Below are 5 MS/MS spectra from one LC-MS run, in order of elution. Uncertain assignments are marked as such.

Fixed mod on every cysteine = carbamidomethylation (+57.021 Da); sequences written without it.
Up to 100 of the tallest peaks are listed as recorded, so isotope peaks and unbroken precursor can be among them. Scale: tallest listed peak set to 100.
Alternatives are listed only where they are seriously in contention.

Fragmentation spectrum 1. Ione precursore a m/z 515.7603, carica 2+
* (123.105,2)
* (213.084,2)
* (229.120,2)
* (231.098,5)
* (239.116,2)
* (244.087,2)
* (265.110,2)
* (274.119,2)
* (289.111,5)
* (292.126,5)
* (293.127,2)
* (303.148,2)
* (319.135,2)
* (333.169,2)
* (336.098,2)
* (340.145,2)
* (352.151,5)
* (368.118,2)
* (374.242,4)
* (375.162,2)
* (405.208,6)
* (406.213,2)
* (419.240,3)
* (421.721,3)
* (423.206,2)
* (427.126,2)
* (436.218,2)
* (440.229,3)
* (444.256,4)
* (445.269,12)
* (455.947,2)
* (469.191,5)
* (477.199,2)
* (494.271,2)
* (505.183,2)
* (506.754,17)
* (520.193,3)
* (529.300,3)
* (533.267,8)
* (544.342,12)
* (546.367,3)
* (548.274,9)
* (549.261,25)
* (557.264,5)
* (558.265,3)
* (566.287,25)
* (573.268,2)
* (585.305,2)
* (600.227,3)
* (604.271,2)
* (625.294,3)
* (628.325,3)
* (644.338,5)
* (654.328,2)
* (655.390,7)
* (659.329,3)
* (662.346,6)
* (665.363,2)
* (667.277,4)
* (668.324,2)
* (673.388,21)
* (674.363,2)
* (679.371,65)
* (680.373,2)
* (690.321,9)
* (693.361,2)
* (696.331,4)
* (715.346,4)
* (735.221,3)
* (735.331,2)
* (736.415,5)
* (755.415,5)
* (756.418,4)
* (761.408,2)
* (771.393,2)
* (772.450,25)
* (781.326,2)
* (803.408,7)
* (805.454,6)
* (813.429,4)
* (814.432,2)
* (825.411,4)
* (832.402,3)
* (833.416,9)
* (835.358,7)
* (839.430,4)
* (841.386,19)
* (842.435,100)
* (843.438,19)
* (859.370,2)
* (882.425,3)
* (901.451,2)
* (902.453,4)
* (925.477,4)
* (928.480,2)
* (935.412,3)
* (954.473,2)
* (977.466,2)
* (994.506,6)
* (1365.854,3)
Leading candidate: unidentified

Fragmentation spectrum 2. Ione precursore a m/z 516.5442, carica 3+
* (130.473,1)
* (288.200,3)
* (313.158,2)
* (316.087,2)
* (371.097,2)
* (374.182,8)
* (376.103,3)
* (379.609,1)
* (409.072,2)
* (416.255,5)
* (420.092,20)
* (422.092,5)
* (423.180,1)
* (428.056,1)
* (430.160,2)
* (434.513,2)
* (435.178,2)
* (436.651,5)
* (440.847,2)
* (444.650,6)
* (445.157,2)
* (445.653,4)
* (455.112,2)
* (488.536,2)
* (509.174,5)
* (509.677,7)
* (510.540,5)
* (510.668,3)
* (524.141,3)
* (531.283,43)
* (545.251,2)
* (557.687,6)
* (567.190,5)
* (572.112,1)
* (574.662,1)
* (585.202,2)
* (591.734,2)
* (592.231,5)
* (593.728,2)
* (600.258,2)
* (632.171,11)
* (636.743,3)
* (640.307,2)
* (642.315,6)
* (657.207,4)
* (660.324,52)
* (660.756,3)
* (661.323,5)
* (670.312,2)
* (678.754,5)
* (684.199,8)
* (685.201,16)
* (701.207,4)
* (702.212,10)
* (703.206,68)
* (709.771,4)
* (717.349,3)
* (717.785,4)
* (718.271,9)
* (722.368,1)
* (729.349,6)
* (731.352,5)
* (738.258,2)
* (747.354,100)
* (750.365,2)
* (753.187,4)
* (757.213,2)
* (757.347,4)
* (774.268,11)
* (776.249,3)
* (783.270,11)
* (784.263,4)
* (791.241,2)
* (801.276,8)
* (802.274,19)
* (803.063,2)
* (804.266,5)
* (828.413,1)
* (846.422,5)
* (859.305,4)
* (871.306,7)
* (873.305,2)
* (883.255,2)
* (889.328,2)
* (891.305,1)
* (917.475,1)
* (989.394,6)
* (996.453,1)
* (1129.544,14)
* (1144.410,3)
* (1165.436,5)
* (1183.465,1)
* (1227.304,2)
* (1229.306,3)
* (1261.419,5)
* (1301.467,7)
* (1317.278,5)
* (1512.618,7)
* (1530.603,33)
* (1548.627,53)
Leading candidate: IDHPDAVSEDQLR, carrying an iron(III) ion in place of three protons (+52.911 Da) at an undetermined site (prob. 90%)
Species: Periconia digitata
Identified fragments: 288.200 is y2, 316.087 is b5^2+, 374.182 is y6^2+, 416.255 is y3, 444.650 is b8^2+, 509.174 is b9^2+, 510.540 is prec-H2O^3+, 531.283 is y4, 557.687 is b10-H2O^2+, 642.315 is y5-H2O, 660.324 is y5, 661.323 is y5 isotope, 678.754 is b12-NH3^2+, 684.199 is b6-H2O, 702.212 is b6, 717.785 is y12^2+, 729.349 is y6-H2O, 747.354 is y6, 783.270 is b7-H2O, 801.276 is b7, 828.413 is y7-H2O, 846.422 is y7, 917.475 is y8, 1129.544 is y10

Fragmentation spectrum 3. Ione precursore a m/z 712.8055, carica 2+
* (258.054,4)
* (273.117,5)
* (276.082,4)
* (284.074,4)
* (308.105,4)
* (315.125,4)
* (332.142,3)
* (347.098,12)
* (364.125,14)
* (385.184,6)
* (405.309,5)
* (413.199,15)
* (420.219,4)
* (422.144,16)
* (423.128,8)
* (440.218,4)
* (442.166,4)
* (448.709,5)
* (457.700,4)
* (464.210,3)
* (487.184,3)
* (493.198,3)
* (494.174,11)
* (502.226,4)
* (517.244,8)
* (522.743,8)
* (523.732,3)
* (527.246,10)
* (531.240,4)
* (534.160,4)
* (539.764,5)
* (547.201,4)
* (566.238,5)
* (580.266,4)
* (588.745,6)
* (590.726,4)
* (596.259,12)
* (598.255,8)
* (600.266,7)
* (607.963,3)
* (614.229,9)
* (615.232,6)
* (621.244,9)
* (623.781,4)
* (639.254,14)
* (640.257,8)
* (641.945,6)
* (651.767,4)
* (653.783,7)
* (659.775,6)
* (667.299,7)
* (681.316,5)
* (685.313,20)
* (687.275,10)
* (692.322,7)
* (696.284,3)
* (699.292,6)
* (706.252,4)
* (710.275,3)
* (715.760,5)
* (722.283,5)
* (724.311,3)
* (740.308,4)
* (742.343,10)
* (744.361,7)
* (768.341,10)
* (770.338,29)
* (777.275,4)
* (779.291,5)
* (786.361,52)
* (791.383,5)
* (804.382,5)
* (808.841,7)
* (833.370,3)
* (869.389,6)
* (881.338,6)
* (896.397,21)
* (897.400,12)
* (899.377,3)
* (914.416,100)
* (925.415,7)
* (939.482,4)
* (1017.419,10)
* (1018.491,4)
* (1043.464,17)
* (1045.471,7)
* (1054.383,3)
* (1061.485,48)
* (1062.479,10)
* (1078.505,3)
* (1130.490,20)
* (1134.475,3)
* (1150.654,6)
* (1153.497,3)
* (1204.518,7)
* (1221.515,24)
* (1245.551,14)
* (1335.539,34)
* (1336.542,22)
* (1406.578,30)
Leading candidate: SPVENSATQFCNA (prob. 99%)
PTMs: only the fixed ones
Molecular formula: C58H89N17O23S
Mass error: -5.2 ppm
Species: Periconia digitata
Identified fragments: 273.117 is NSA internal, 308.105 is FC internal, 347.098 is y3-NH3, 364.125 is y3, 413.199 is b4, 422.144 is FCN internal, 494.174 is y4-NH3, 527.246 is b5, 596.259 is b6-H2O, 639.254 is y5, 640.257 is y5 isotope, 667.299 is b7-H2O, 685.313 is b7, 722.283 is y6-H2O, 740.308 is y6, 768.341 is b8-H2O, 786.361 is b8, 881.338 is y8-NH3, 896.397 is b9-H2O, 897.400 is b9-H2O isotope, 914.416 is b9, 1043.464 is b10-H2O, 1061.485 is b10, 1062.479 is b10 isotope, 1221.515 is b11, 1335.539 is b12, 1336.542 is b12 isotope

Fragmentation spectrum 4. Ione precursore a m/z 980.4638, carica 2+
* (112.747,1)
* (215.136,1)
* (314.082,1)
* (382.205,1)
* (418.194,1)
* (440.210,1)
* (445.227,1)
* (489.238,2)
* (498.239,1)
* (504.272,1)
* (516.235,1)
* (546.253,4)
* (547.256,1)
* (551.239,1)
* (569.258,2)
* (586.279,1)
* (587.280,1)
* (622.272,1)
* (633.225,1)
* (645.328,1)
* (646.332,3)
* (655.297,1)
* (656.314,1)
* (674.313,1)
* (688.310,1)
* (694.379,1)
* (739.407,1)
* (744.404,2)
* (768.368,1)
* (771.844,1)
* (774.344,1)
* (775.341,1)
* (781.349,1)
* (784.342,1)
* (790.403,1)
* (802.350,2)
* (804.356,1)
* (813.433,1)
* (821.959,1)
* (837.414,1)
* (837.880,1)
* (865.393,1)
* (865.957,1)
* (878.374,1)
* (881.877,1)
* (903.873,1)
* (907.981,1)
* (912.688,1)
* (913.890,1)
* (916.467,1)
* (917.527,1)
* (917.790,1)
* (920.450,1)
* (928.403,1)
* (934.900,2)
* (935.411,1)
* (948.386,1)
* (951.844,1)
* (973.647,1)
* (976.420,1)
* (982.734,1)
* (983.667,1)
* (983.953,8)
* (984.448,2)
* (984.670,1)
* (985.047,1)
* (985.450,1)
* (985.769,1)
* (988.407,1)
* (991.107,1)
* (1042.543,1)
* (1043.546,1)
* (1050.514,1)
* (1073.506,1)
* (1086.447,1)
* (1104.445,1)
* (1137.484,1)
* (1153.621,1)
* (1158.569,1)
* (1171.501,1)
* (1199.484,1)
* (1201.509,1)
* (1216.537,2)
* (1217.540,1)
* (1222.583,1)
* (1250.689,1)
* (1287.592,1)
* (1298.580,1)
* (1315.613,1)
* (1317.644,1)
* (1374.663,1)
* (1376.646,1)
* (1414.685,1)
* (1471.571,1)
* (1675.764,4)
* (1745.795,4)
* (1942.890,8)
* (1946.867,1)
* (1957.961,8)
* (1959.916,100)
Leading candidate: TLANGESEDADLVVGADGAR (prob. 90%)
PTMs: none
Molecular formula: C79H130N24O34
Mass error: -2.6 ppm
Species: Periconia digitata
Identified fragments: 215.136 is b2, 382.205 is b4-H2O, 440.210 is b5-NH3, 489.238 is y5, 546.253 is y6, 547.256 is y6 isotope, 569.258 is b6-NH3, 586.279 is b6, 587.280 is b6 isotope, 645.328 is y7, 655.297 is b7-H2O, 744.404 is y8, 771.844 is y16-H2O^2+, 784.342 is b8-H2O, 802.350 is b8, 837.880 is y17^2+, 988.407 is b10, 1158.569 is y12, 1199.484 is b12-NH3, 1216.537 is b12, 1217.540 is b12 isotope, 1287.592 is y13, 1298.580 is b13-NH3, 1315.613 is b13, 1374.663 is y14, 1414.685 is b14, 1745.795 is y18, 1959.916 is prec

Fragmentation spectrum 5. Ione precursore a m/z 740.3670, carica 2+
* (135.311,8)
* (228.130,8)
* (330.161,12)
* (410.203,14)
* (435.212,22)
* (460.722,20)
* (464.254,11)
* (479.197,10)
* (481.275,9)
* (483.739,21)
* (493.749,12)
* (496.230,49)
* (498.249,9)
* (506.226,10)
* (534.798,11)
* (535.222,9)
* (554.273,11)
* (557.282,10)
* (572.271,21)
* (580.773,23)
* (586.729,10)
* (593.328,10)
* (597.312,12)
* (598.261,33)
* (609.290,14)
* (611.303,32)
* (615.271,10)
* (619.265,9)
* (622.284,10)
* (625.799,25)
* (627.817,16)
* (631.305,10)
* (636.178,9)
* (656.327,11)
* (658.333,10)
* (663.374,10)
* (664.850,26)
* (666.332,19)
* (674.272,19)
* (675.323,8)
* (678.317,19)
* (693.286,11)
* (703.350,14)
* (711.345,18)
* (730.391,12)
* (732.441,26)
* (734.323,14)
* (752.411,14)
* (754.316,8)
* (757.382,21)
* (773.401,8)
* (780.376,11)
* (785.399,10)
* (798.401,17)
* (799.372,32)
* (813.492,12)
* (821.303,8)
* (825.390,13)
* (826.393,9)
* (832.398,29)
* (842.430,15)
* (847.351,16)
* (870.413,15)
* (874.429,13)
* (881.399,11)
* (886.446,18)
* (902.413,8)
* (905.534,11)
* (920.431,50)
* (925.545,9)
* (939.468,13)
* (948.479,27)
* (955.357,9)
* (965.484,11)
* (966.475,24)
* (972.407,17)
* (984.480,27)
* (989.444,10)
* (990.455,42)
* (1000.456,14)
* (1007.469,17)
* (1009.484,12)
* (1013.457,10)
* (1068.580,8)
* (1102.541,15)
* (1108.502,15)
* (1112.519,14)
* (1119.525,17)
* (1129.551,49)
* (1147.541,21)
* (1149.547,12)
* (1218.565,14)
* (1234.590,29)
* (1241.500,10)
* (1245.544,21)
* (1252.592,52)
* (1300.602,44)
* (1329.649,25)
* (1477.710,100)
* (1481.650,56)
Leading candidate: NLPGVETSSVYSLN (prob. 99%)
PTMs: none
Molecular formula: C64H102N16O24
Mass error: -3.9 ppm
Species: Periconia digitata
Identified fragments: 228.130 is b2, 464.254 is b5-NH3, 481.275 is b5, 496.230 is y4, 780.376 is b8-H2O, 798.401 is b8, 870.413 is y8, 966.475 is b10-H2O, 984.480 is b10, 1129.551 is b11-H2O, 1147.541 is b11, 1234.590 is b12, 1252.592 is y12, 1329.649 is b13-H2O

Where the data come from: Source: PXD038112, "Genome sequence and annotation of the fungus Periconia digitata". Source organism: Periconia digitata. Sample details: strain: Y3 (CNCM I-4278); material: mycelium. For digestion, trypsin was used. Data acquired on timsTOF Pro.